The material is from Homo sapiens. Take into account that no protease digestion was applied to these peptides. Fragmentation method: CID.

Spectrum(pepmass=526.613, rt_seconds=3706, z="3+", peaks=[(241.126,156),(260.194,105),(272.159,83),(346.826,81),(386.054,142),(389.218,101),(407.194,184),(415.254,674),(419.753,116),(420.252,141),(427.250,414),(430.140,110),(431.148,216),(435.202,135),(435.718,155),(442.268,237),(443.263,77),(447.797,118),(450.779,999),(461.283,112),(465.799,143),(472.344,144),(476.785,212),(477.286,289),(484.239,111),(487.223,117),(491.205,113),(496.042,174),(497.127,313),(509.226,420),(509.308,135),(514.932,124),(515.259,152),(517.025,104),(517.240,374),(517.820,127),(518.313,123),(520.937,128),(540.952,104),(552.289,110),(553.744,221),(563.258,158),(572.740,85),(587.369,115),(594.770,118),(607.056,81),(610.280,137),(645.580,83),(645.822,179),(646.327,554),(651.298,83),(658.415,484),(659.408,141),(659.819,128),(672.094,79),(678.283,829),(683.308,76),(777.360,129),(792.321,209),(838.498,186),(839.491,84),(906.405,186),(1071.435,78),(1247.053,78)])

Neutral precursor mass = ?
Take the m/z, subtract 1.00728, multiply what remains by 3, and you get 1576.817 Da.

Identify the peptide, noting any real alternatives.
RDYQDNKADVILK
Match probability: 0.99

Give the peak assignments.
* 260.194 = y2
* 407.194 = a3
* 435.202 = b3
* 442.268 = y8-NH3++
* 450.779 = y8++
* 472.344 = y4
* 487.223 = b8-H2O++
* 520.937 = prec-NH3+++
* 553.744 = b9++
* 563.258 = b4
* 587.369 = y5
* 594.770 = b10-NH3++
* 651.298 = b11-NH3++
* 658.415 = y6
* 659.819 = b11++
* 678.283 = b5
* 792.321 = b6

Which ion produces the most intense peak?
That's y8++ at m/z 450.779, in other words the last 8 residues (NKADVILK), charge 2+.

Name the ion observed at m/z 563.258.
The signal at m/z 563.258 corresponds to b4, namely the first 4 residues (RDYQ), charge 1+.